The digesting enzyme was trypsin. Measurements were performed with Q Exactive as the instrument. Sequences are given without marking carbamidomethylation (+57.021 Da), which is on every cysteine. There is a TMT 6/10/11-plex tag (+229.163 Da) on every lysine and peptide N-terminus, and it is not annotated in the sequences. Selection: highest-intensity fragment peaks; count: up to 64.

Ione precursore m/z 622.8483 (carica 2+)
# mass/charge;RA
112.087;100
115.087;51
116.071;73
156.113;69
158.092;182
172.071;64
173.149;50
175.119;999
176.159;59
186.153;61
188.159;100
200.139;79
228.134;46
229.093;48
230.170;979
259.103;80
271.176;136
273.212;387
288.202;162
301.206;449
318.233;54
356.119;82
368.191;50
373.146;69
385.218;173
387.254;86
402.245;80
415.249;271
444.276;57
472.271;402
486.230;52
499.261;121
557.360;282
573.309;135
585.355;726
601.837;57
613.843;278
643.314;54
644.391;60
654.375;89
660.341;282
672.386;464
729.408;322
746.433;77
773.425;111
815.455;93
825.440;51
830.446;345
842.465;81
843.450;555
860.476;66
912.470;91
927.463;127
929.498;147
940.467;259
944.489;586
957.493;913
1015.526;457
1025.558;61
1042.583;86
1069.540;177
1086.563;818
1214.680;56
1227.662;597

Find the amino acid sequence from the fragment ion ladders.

The precursor has m/z 622.8483 and charge 2+, which gives a neutral mass of 1243.682 Da.

y series read C-terminus first; origin at water plus a proton (19.018):
y1 175.119: +156.101 = R
y2 288.202: +113.083 = L/I
y3 402.245: +114.043 = N
y5 573.309: +171.064 = tentatively G + N, order unknown
y6 660.341: +87.032 = S
y7 773.425: +113.084 = L/I
y8 830.446: +57.021 = G
y9 944.489: +114.043 = N
MH+ - last y ion: 300.20 = A with the terminal +229.16

We read the b series from the N-terminus, starting from a proton (1.007):
b1 301.206: +300.199 = A with the terminal +229.16
b2 415.249: +114.043 = N
b3 472.271: +57.022 = G
b4 585.355: +113.084 = L/I
b5 672.386: +87.031 = S
b6 729.408: +57.022 = G
b7 843.450: +114.042 = N
b8 957.493: +114.043 = N
Subtract the last b ion from the whole peptide (MH+, less water): 269.19 = tentatively L/I + R, order unknown

The matched sequence, ANGLSGNNIR, has a theoretical mass of 1243.684 Da. The ladders do not distinguish L from I.

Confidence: 99%
Peak identities:
immonium R-NH3: 112.09
y1-NH3+: 158.09
NG internal: 172.07
y1+: 175.12
NI-CO internal: 200.14
NI internal: 228.13
NN internal: 229.09
tag ion: 230.17
SGN internal: 259.10
y2-NH3+: 271.18
a1+: 273.21
y2+: 288.20
b1+: 301.21
SGNN internal: 373.15
y3-NH3+: 385.22
a2+: 387.25
y3+: 402.25
b2+: 415.25
a3+: 444.28
b3+: 472.27
y4-NH3+: 499.26
a4+: 557.36
y5+: 573.31
b4+: 585.36
parent-H2O++: 613.84
y6-NH3+: 643.31
a5+: 644.39
b5-H2O+: 654.38
y6+: 660.34
b5+: 672.39
b6+: 729.41
y7+: 773.43
a7+: 815.46
b7-H2O+: 825.44
y8+: 830.45
b7+: 843.45
y9-NH3+: 927.46
a8+: 929.50
b8-NH3+: 940.47
y9+: 944.49
b8+: 957.49